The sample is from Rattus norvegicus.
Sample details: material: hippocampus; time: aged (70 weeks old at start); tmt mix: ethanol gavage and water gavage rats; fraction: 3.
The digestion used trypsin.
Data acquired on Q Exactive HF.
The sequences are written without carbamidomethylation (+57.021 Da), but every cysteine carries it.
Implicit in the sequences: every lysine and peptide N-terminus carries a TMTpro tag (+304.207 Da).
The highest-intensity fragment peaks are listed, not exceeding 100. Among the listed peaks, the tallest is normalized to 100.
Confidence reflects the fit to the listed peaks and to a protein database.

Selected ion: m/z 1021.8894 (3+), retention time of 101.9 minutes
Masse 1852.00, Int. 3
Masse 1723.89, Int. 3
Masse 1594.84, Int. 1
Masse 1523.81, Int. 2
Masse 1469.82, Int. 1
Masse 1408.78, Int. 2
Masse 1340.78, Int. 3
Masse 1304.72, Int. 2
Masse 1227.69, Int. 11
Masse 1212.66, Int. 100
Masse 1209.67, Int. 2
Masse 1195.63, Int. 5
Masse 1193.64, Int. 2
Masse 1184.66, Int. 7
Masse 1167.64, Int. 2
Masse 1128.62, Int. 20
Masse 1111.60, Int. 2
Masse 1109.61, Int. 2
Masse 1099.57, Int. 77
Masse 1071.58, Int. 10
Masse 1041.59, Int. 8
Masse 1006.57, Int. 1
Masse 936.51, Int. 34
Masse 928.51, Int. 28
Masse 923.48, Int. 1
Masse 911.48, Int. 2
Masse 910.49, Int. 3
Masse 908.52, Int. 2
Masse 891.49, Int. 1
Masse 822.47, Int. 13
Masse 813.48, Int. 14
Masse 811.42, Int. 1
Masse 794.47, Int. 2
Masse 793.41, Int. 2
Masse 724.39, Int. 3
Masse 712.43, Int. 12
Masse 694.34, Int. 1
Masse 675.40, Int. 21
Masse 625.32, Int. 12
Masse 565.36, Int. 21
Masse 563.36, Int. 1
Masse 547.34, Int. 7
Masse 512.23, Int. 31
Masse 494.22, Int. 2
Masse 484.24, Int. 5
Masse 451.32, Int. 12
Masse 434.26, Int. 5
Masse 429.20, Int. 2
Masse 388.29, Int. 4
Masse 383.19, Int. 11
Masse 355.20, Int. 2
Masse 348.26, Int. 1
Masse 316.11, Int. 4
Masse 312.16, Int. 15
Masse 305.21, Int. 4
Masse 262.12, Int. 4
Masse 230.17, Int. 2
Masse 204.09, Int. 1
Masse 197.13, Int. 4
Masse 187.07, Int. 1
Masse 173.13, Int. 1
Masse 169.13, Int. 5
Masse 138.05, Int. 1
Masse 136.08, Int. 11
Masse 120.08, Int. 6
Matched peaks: 451.32 is y1 +K, 565.36 is y2 +N, 712.43 is y3 +F, 813.48 is y4 +T, 928.51 is y5 +D, 1041.59 is y6 +I, 1128.62 is y7 +S, 1227.69 is y8 +V, 1340.78 is y9 +I, 1469.82 is y10 +E, 1852.00 is y14, 434.26 is b1 +E, 547.34 is b2 +L, 675.40 is b3 +Q, 822.47 is b4 +F, 936.51 is b5 +N, 1099.57 is b6 +Y, 1212.66 is b7 +I, 1408.78 is b9 +PV, 1523.81 is b10 +D, 1594.84 is b11 +A, 1723.89 is b12 +E, 910.49 is y5-H2O, 911.48 is y5-NH3, 1111.60 is y7-NH3, 1209.67 is y8-H2O, 1195.63 is b7-NH3, 794.47 is a4, 908.52 is a5, 1071.58 is a6, 1184.66 is a7, 169.13 is internal PV-CO, 187.07 is internal DA, 197.13 is internal PV, 262.12 is internal FN, 312.16 is internal PVD, 316.11 is internal DAE, 383.19 is internal PVDA, 429.20 is internal DAEI, 512.23 is internal PVDAE, 625.32 is internal PVDAEI, 120.08 is Imm-F, 136.08 is Imm-Y, 305.21 is whole tag
Possible identities:
1. ELQFNYIPVDAEIVSIDTFNK (prob. 0.99)
Mods: only the fixed ones; Bond coverage: 19 of 20; Protein: Kaptin (Actin binding protein) (Predicted), isoform CRA_a (Kptn, B2RYG4); Position in protein: 67-87; Organism: Rattus norvegicus; Precursor neutral mass: 3062.646 Da; Order not fixed by the main ion series: P8-V9